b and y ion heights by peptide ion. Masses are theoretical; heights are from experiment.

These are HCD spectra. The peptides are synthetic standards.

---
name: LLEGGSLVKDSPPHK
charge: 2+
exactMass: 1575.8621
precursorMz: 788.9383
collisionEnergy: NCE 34
data:
  - mz: 147.113
    intensity: 491
    label: "y1"
  - mz: 227.175
    intensity: 701
    label: "b2"
  - mz: 284.172
    intensity: 333
    label: "y2"
  - mz: 381.224
    intensity: 386
    label: "y3"
  - mz: 478.277
    intensity: 999
    label: "y4"
  - mz: 557.293
    intensity: 105
    label: "b6"
  - mz: 565.309
    intensity: 911
    label: "y5"
  - mz: 582.822
    intensity: 123
    label: "y11++"
  - mz: 611.333
    intensity: 193
    label: "y12++"
  - mz: 675.854
    intensity: 403
    label: "y13++"
  - mz: 680.336
    intensity: 333
    label: "y6"
  - mz: 732.396
    intensity: 263
    label: "y14++"
  - mz: 808.431
    intensity: 579
    label: "y7"
  - mz: 907.500
    intensity: 403
    label: "y8"
  - mz: 1012.567
    intensity: 210
    label: "b10"
  - mz: 1020.584
    intensity: 228
    label: "y9"
  - mz: 1099.599
    intensity: 105
    label: "b11"
  - mz: 1107.616
    intensity: 123
    label: "y10"
  - mz: 1164.637
    intensity: 140
    label: "y11"
  - mz: 1221.659
    intensity: 438
    label: "y12"
  - mz: 1350.701
    intensity: 368
    label: "y13"

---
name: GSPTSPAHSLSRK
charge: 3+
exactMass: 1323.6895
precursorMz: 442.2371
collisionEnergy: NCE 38
data:
  - mz: 145.061
    intensity: 280
    label: "b2"
  - mz: 147.113
    intensity: 130
    label: "y1"
  - mz: 242.114
    intensity: 20
    label: "b3"
  - mz: 303.214
    intensity: 20
    label: "y2"
  - mz: 364.214
    intensity: 659
    label: "y6++"
  - mz: 390.246
    intensity: 160
    label: "y3"
  - mz: 399.733
    intensity: 190
    label: "y7++"
  - mz: 448.259
    intensity: 999
    label: "y8++"
  - mz: 491.775
    intensity: 539
    label: "y9++"
  - mz: 503.330
    intensity: 250
    label: "y4"
  - mz: 542.299
    intensity: 320
    label: "y10++"
  - mz: 590.362
    intensity: 959
    label: "y5"
  - mz: 590.825
    intensity: 80
    label: "y11++"
  - mz: 727.421
    intensity: 490
    label: "y6"
  - mz: 735.342
    intensity: 20
    label: "b8"
  - mz: 798.458
    intensity: 310
    label: "y7"
  - mz: 895.511
    intensity: 490
    label: "y8"
  - mz: 982.543
    intensity: 130
    label: "y9"
  - mz: 1083.591
    intensity: 90
    label: "y10"

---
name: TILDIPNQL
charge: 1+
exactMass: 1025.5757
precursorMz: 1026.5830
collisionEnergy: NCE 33
data:
  - mz: 215.139
    intensity: 260
    label: "b2"
  - mz: 260.160
    intensity: 200
    label: "y2"
  - mz: 328.223
    intensity: 30
    label: "b3"
  - mz: 374.203
    intensity: 90
    label: "y3"
  - mz: 443.250
    intensity: 450
    label: "b4"
  - mz: 471.256
    intensity: 999
    label: "y4"
  - mz: 556.334
    intensity: 40
    label: "b5"
  - mz: 584.340
    intensity: 40
    label: "y5"

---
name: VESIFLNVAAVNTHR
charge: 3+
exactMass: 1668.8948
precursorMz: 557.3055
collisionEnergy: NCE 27
data:
  - mz: 175.119
    intensity: 70
    label: "y1"
  - mz: 229.118
    intensity: 859
    label: "b2"
  - mz: 312.178
    intensity: 30
    label: "y2"
  - mz: 313.672
    intensity: 20
    label: "y5++"
  - mz: 316.150
    intensity: 190
    label: "b3"
  - mz: 349.191
    intensity: 80
    label: "y6++"
  - mz: 384.709
    intensity: 60
    label: "y7++"
  - mz: 413.226
    intensity: 70
    label: "y3"
  - mz: 434.243
    intensity: 30
    label: "y8++"
  - mz: 491.265
    intensity: 160
    label: "y9++"
  - mz: 527.268
    intensity: 260
    label: "y4"
  - mz: 547.807
    intensity: 290
    label: "y10++"
  - mz: 576.303
    intensity: 60
    label: "b5"
  - mz: 621.341
    intensity: 649
    label: "y11++"
  - mz: 626.337
    intensity: 250
    label: "y5"
  - mz: 677.883
    intensity: 150
    label: "y12++"
  - mz: 689.387
    intensity: 20
    label: "b6"
  - mz: 697.374
    intensity: 529
    label: "y6"
  - mz: 721.399
    intensity: 999
    label: "y13++"
  - mz: 768.411
    intensity: 839
    label: "y7"
  - mz: 785.920
    intensity: 250
    label: "y14++"
  - mz: 867.480
    intensity: 200
    label: "y8"
  - mz: 981.522
    intensity: 300
    label: "y9"
  - mz: 1094.607
    intensity: 90
    label: "y10"
  - mz: 1241.675
    intensity: 50
    label: "y11"

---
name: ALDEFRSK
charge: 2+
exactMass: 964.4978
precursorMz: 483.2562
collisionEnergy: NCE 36
data:
  - mz: 147.113
    intensity: 20
    label: "y1"
  - mz: 185.128
    intensity: 210
    label: "b2"
  - mz: 234.145
    intensity: 50
    label: "y2"
  - mz: 300.155
    intensity: 80
    label: "b3"
  - mz: 333.682
    intensity: 30
    label: "y5++"
  - mz: 390.246
    intensity: 60
    label: "y3"
  - mz: 391.196
    intensity: 90
    label: "y6++"
  - mz: 447.738
    intensity: 90
    label: "y7++"
  - mz: 537.314
    intensity: 400
    label: "y4"
  - mz: 666.357
    intensity: 390
    label: "y5"
  - mz: 781.384
    intensity: 999
    label: "y6"
  - mz: 894.468
    intensity: 50
    label: "y7"

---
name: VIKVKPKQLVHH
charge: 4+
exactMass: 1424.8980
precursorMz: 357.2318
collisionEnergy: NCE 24
data:
  - mz: 156.077
    intensity: 420
    label: "y1"
  - mz: 213.160
    intensity: 70
    label: "b2"
  - mz: 253.148
    intensity: 10
    label: "y4++"
  - mz: 284.713
    intensity: 10
    label: "b5++"
  - mz: 286.836
    intensity: 40
    label: "y7+++"
  - mz: 293.136
    intensity: 100
    label: "y2"
  - mz: 307.880
    intensity: 10
    label: "b8+++"
  - mz: 317.177
    intensity: 20
    label: "y5++"
  - mz: 341.255
    intensity: 30
    label: "b3"
  - mz: 362.557
    intensity: 20
    label: "y9+++"
  - mz: 381.224
    intensity: 20
    label: "y6++"
  - mz: 392.204
    intensity: 90
    label: "y3"
  - mz: 397.287
    intensity: 30
    label: "b7++"
  - mz: 405.256
    intensity: 609
    label: "y10+++"
  - mz: 424.283
    intensity: 40
    label: "b11+++"
  - mz: 429.751
    intensity: 230
    label: "y7++"
  - mz: 440.323
    intensity: 20
    label: "b4"
  - mz: 442.950
    intensity: 999
    label: "y11+++"
  - mz: 461.316
    intensity: 40
    label: "b8++"
  - mz: 493.798
    intensity: 80
    label: "y8++"
  - mz: 505.288
    intensity: 70
    label: "y4"
  - mz: 517.858
    intensity: 60
    label: "b9++"
  - mz: 543.333
    intensity: 320
    label: "y9++"
  - mz: 607.380
    intensity: 160
    label: "y10++"
  - mz: 633.347
    intensity: 20
    label: "y5"
  - mz: 858.494
    intensity: 60
    label: "y7"

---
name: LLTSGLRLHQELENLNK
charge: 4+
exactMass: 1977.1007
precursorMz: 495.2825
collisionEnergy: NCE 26
data:
  - mz: 147.113
    intensity: 30
    label: "y1"
  - mz: 227.175
    intensity: 90
    label: "b2"
  - mz: 261.156
    intensity: 20
    label: "y2"
  - mz: 488.283
    intensity: 20
    label: "y4"
  - mz: 550.969
    intensity: 50
    label: "y14+++"
  - mz: 584.651
    intensity: 999
    label: "y15+++"
  - mz: 617.325
    intensity: 50
    label: "y5"
  - mz: 622.346
    intensity: 330
    label: "y16+++"
  - mz: 697.381
    intensity: 20
    label: "y11++"
  - mz: 730.409
    intensity: 30
    label: "y6"
  - mz: 782.434
    intensity: 60
    label: "y13++"
  - mz: 802.941
    intensity: 20
    label: "b14++"
  - mz: 825.950
    intensity: 110
    label: "y14++"
  - mz: 859.452
    intensity: 40
    label: "y7"
  - mz: 876.474
    intensity: 50
    label: "y15++"
  - mz: 987.511
    intensity: 20
    label: "y8"

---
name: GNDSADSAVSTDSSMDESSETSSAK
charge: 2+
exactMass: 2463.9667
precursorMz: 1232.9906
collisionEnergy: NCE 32
data:
  - mz: 147.113
    intensity: 80
    label: "y1"
  - mz: 172.072
    intensity: 80
    label: "b2"
  - mz: 218.150
    intensity: 50
    label: "y2"
  - mz: 287.099
    intensity: 150
    label: "b3"
  - mz: 305.182
    intensity: 150
    label: "y3"
  - mz: 374.131
    intensity: 90
    label: "b4"
  - mz: 392.214
    intensity: 220
    label: "y4"
  - mz: 445.168
    intensity: 100
    label: "b5"
  - mz: 493.262
    intensity: 390
    label: "y5"
  - mz: 560.195
    intensity: 140
    label: "b6"
  - mz: 622.304
    intensity: 130
    label: "y6"
  - mz: 647.227
    intensity: 110
    label: "b7"
  - mz: 709.336
    intensity: 240
    label: "y7"
  - mz: 718.264
    intensity: 210
    label: "b8"
  - mz: 796.368
    intensity: 450
    label: "y8"
  - mz: 817.332
    intensity: 170
    label: "b9"
  - mz: 925.411
    intensity: 430
    label: "y9"
  - mz: 1040.438
    intensity: 290
    label: "y10"
  - mz: 1171.478
    intensity: 210
    label: "y11"
  - mz: 1258.510
    intensity: 260
    label: "y12"
  - mz: 1345.542
    intensity: 440
    label: "y13"
  - mz: 1460.569
    intensity: 270
    label: "y14"
  - mz: 1561.617
    intensity: 320
    label: "y15"
  - mz: 1648.649
    intensity: 999
    label: "y16"
  - mz: 1747.717
    intensity: 360
    label: "y17"
  - mz: 1818.755
    intensity: 120
    label: "y18"
  - mz: 1905.787
    intensity: 60
    label: "y19"

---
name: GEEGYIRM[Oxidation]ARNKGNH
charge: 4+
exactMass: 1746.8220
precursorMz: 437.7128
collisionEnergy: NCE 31
data:
  - mz: 156.077
    intensity: 400
    label: "y1"
  - mz: 187.071
    intensity: 340
    label: "b2"
  - mz: 270.120
    intensity: 20
    label: "y2"
  - mz: 327.141
    intensity: 20
    label: "y3"
  - mz: 367.189
    intensity: 40
    label: "y9+++"
  - mz: 398.712
    intensity: 10
    label: "y7++"
  - mz: 404.884
    intensity: 110
    label: "y10+++"
  - mz: 459.239
    intensity: 40
    label: "y11+++"
  - mz: 478.246
    intensity: 559
    label: "y12+++"
  - mz: 521.260
    intensity: 999
    label: "y13+++"
  - mz: 531.591
    intensity: 40
    label: "b14+++"
  - mz: 564.274
    intensity: 30
    label: "y14+++"

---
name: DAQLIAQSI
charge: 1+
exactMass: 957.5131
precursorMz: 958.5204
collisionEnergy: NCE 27
data:
  - mz: 187.071
    intensity: 30
    label: "b2"
  - mz: 315.130
    intensity: 609
    label: "b3"
  - mz: 347.193
    intensity: 50
    label: "y3"
  - mz: 418.230
    intensity: 20
    label: "y4"
  - mz: 428.214
    intensity: 999
    label: "b4"
  - mz: 531.314
    intensity: 40
    label: "y5"
  - mz: 541.298
    intensity: 380
    label: "b5"
  - mz: 612.335
    intensity: 220
    label: "b6"
  - mz: 644.398
    intensity: 20
    label: "y6"
  - mz: 740.394
    intensity: 40
    label: "b7"
  - mz: 827.426
    intensity: 70
    label: "b8"

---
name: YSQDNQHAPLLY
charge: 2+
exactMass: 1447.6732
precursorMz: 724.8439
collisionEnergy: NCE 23
data:
  - mz: 182.081
    intensity: 220
    label: "y1"
  - mz: 251.103
    intensity: 80
    label: "b2"
  - mz: 295.165
    intensity: 539
    label: "y2"
  - mz: 379.161
    intensity: 30
    label: "b3"
  - mz: 408.249
    intensity: 20
    label: "y3"
  - mz: 472.696
    intensity: 60
    label: "b8++"
  - mz: 494.188
    intensity: 70
    label: "b4"
  - mz: 505.302
    intensity: 240
    label: "y4"
  - mz: 521.223
    intensity: 80
    label: "b9++"
  - mz: 576.339
    intensity: 60
    label: "y5"
  - mz: 577.765
    intensity: 879
    label: "b10++"
  - mz: 599.796
    intensity: 160
    label: "y10++"
  - mz: 608.231
    intensity: 20
    label: "b5"
  - mz: 634.307
    intensity: 999
    label: "b11++"
  - mz: 643.312
    intensity: 90
    label: "y11++"
  - mz: 713.398
    intensity: 60
    label: "y6"
  - mz: 736.290
    intensity: 20
    label: "b6"
  - mz: 841.457
    intensity: 30
    label: "y7"
  - mz: 873.349
    intensity: 70
    label: "b7"
  - mz: 944.386
    intensity: 300
    label: "b8"
  - mz: 955.500
    intensity: 60
    label: "y8"
  - mz: 1041.438
    intensity: 30
    label: "b9"
  - mz: 1070.526
    intensity: 120
    label: "y9"
  - mz: 1154.522
    intensity: 490
    label: "b10"
  - mz: 1198.585
    intensity: 50
    label: "y10"
  - mz: 1267.607
    intensity: 130
    label: "b11"
  - mz: 1285.617
    intensity: 40
    label: "y11"